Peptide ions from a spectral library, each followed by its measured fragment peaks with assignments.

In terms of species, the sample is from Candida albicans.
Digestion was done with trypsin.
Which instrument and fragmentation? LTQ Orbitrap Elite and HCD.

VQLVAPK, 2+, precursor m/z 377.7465
101.0719 9 immonium Q
102.0559 22
110.0722 33
117.1031 38
119.0824 13
120.0816 70
129.1031 56 y1-H2O
130.0508 7
130.0871 41 y1-NH3
136.0765 13
143.1186 6 int VA-CO
147.1136 61 y1
169.0980 6 int AP
171.1138 8 int VA
173.1296 10
175.1199 12
181.0968 6
183.1141 7
191.1190 8
194.0822 8
199.1091 6
209.1044 9
211.1088 16 b2-NH3
213.1609 9 int LV
226.1560 16 y2-H2O
228.1355 27 b2
242.1513 6 int QL
244.1668 100 y2
251.1517 7
294.1829 20
315.2045 37 y3
319.2065 9
324.1928 7 b3-NH3
328.1537 8
341.2202 16 b3
414.2728 11 y4
527.3583 25 y5
638.3916 16 y6-NH3
655.4178 11 y6
660.3704 7
Match confidence: very high, 99%

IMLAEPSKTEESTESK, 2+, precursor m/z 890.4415
129.1032 15 y1-H2O
147.1137 8 y1
169.1346 12
175.1198 5
185.1295 10 int LA
201.0885 5 int AE
216.1350 5 y2-H2O
217.1381 33 a2
234.1461 16 y2
245.1331 44 b2
262.1202 5
313.1889 7 int PSK
314.1719 12 int LAE
316.1711 7 int MLA
318.1785 18
358.2179 19 b3
417.2442 5
429.2557 7 b4
445.2137 9 int MLAE
476.2166 11
551.2715 6 y5
575.2875 7
611.7974 11 y11^2
667.3145 5 y12-H2O^2
678.3623 10
712.3359 4
768.3755 11 y14^2
775.3542 6
833.9027 4 y15^2
834.4060 6 y15^2+i
875.4303 9
892.4560 100
910.4070 7 y8
989.4533 5
1204.5782 5 y11-H2O
1222.5883 44 y11
1351.6407 6 y12
1422.6847 7
1423.6644 7
1536.7455 4
Match confidence: very high, 99%

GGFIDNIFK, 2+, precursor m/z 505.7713
103.0552 2
115.0511 3 b2
120.0817 100 immonium F
129.1032 6 y1-H2O
130.0872 5 y1-NH3
147.1137 8 y1
157.1345 1
175.1195 1
177.1032 4
200.1410 2 int NI-CO
217.0989 1
228.1351 2 int NI
229.1189 2 int ID
230.0785 13 int DN
233.1661 10
244.1682 1
261.1609 2 y4^2
262.1202 7 b3
276.1717 2 y2-H2O
294.1829 16 y2
315.1681 2
343.1632 15 int IDN
407.2677 2 y3
428.2529 3
456.2477 2 int IDNI
490.2331 2 b5
521.3117 5 y4
619.3129 1 y5-NH3
636.3390 17 y5
749.4233 13 y6
772.4489 1
Match confidence: very high, 99%

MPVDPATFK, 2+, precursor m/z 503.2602
104.0539 70 immonium M
110.0723 39
120.0817 24 immonium F
129.1031 48 y1-H2O
130.0871 27 y1-NH3
136.0766 100
147.1137 43 y1
157.1345 48
169.1347 31
171.1140 16
175.1199 12
183.1505 14
185.1296 49
197.1298 16
199.1087 11
201.1243 63
211.1454 14
229.1198 11
249.1612 67
261.1568 15
270.1463 17 int PAT
277.1557 15 y2-NH3
312.1571 21 int PVD
346.6925 16
376.2217 15
437.7393 21 y8^2
548.3079 12
563.3226 55 y5
586.3386 11
608.3466 13
678.3466 24 y6
692.3768 36
699.4261 11
732.4293 35
751.4379 30
777.4186 13 y7
778.4418 20
793.4229 11
822.4744 28
874.4698 16 y8
Match confidence: very high, 99%

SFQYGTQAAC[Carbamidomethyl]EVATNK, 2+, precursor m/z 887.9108
101.0719 100 immonium Q
120.0815 21 immonium F
129.1031 17 y1-H2O
136.0760 9 immonium Y
147.1136 12 y1
207.1140 87 a2
226.1197 8
235.1090 44 b2
244.1303 8 y2-NH3
247.1090 9
252.1354 10
261.1571 20 y2
264.1354 15 int QY-CO
276.1353 13 int FQ
292.1303 8 int QY
362.1143 6
362.2053 28 y3
363.1682 44 b3
389.1493 6 int C[Carbamidomethyl]EV
415.1616 6
415.2328 6 y4-H2O
433.1806 7
433.2424 40 y4
459.2596 9
526.2327 7 b4
532.3109 16 y5
632.2708 7
661.3578 9 y6
761.8541 9 y14-H2O^2
821.3868 19 y7
889.5282 10
892.4245 29 y8
963.4610 31 y9
1074.4956 9 y10-NH3
1091.5190 14 y10
1192.5725 12 y11
1231.5841 6 y12-H2O
1232.5696 7 y12-NH3
1249.5906 34 y12
1412.6582 25 y13
Match confidence: very high, 99%